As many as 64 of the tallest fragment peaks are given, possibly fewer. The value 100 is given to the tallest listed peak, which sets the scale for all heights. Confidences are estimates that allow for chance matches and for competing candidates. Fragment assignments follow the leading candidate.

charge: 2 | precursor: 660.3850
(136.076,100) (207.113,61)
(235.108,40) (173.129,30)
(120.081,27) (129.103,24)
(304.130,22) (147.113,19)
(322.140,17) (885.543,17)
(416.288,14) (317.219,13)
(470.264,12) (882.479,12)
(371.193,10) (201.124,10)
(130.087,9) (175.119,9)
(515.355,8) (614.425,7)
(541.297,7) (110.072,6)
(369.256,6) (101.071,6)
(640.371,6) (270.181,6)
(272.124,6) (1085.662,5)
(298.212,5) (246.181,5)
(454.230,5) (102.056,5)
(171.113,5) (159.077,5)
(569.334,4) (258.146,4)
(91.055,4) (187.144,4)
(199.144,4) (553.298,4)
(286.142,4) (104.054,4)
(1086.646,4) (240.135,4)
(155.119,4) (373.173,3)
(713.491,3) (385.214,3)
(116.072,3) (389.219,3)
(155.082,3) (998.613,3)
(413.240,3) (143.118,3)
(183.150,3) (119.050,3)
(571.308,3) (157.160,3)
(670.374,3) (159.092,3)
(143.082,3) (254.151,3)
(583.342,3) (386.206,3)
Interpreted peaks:
- 129.103: y1-H2O
- 130.087: y1-NH3
- 136.076: immonium Y
- 143.118: int LG-CO
- 147.113: y1
- 159.077: int AS
- 171.113: int LG
- 173.129: int SL-CO
- 199.144: int VV
- 201.124: int SL
- 207.113: a2
- 235.108: b2
- 240.135: int SLG-H2O
- 246.181: y2
- 258.146: int SLG
- 270.181: int VVA
- 272.124: int GDV
- 286.142: int LGD
- 298.212: int VVV
- 304.130: b3-H2O
- 317.219: y3
- 322.140: b3
- 371.193: int GDVV
- 373.173: int SLGD
- 413.240: int DVVV
- 416.288: y4
- 515.355: y5
- 614.425: y6
- 713.491: y7
- 885.543: y9
- 1085.662: y11
ID: YASLGDVVVVAVK
Confidence in the match: very high
Source protein: Large ribosomal subunit protein uL14 (rplN, A0A0K2G9V3) | Position in protein: 32-44 | Taxon: Nitrospira moscoviensis | Neutral mass: 1318.755 Da

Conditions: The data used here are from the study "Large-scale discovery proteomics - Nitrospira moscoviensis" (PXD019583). Organism(s): Nitrospira moscoviensis. The sample: strain: M-1; genome: NZ_CP011801.1; material: cells; medium: NOB mineral salts medium with nitrite; setting: membrane bioreactor, steady state; extract: membrane protein fraction (DDM solubilised). Protease used: trypsin. Spectra were acquired on Q Exactive.